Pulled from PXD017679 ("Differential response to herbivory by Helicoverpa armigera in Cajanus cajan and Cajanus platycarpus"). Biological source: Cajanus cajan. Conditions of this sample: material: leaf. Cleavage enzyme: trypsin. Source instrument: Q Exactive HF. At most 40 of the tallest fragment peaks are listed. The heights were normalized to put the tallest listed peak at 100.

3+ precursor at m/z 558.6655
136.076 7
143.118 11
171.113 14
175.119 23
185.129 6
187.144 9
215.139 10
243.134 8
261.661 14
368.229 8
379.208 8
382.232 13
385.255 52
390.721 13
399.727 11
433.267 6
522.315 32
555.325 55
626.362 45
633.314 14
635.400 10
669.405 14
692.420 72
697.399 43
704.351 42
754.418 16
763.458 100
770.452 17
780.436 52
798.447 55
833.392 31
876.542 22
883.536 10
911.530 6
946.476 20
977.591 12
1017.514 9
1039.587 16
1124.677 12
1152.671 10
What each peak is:
y1 +R: 175.119
y3 +PL: 385.255
y4 +H: 522.315
y4^2+: 261.661
y5 +L: 635.400
y6 +G: 692.420
y7 +A: 763.458
y7^2+: 382.232
y8 +I: 876.542
y9 +T: 977.591
b5: 555.325
b6 +A: 626.362
b7 +A: 697.399
b8 +T: 798.447
b8^2+: 399.727
b9 +I: 911.530
b11 +AG: 1039.587
b12 +L: 1152.671
y3-NH3: 368.229
b8-H2O: 780.436
b8-H2O^2+: 390.721
a7: 669.405
a8: 770.452
a9: 883.536
a12: 1124.677
int(IA): 185.129
int(TI-CO): 187.144
int(TI): 215.139
int(AGLH): 379.208
Suggested sequence: RAVLDAATIAGLHPLR (confidence 99%)
PTMs: none
Calculated monoisotopic mass: 1672.9737 Da
Error: +0.6 ppm
Matched intensity: 81%
Bond coverage: 10 of 15
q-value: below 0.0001
Protein: 97 kDa heat shock protein (KK1_000392, A0A151SHH7)
Residues: 154-169
Residues the ladder does not order: R1-D5, P14-L15
Probably mixed in: VALEAC(cam)VQAR, charge 2, m/z 558.80; its peaks: b2 171.113, y5 633.314, y6 704.351, y7 833.392, y8 946.476, y9 1017.514